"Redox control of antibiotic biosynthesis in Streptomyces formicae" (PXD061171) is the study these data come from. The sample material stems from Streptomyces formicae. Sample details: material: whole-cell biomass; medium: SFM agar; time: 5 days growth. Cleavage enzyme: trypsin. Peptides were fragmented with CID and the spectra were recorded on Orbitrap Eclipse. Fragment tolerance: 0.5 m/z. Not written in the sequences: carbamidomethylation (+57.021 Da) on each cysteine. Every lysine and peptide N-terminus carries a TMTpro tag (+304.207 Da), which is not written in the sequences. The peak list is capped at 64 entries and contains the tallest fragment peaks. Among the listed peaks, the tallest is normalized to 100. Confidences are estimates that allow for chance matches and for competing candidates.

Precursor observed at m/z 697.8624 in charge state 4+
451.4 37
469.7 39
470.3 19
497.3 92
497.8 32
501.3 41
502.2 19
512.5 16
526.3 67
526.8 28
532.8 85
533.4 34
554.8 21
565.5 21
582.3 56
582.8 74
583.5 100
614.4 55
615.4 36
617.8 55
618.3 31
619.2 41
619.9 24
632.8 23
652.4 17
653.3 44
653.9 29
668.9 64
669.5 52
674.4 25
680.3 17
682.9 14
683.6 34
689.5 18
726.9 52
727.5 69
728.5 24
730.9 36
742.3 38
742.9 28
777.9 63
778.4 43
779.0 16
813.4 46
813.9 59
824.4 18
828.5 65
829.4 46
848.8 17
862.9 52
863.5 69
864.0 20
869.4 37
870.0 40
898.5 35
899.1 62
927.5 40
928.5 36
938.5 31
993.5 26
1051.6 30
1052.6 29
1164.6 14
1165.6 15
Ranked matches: {"DDFQQIGEVFAAVAPDESNK": 0.99}
Modified residues: only the fixed ones; Elemental formula: C111[13C]14H192N26[15N]4O41; Precursor error: -0.3 ppm; Matched intensity: 21%; Bond coverage: 11 of 19; From protein: Calcium binding protein (KY5_7596, A0A291QMA9); Organism: Streptomyces formicae; Neutral mass: 2787.420 Da
Fragment assignments:
- 451.4: y1
- 565.5: y2
- 652.4: y3
- 653.3: y10 2+
- 726.9: y11 2+
- 742.3: b10 2+
- 777.9: b11 2+
- 813.9: b12 2+
- 862.9: b13 2+
- 869.4: y14 2+
- 898.5: b14 2+
- 938.5: b5
- 993.5: y6
- 1051.6: b6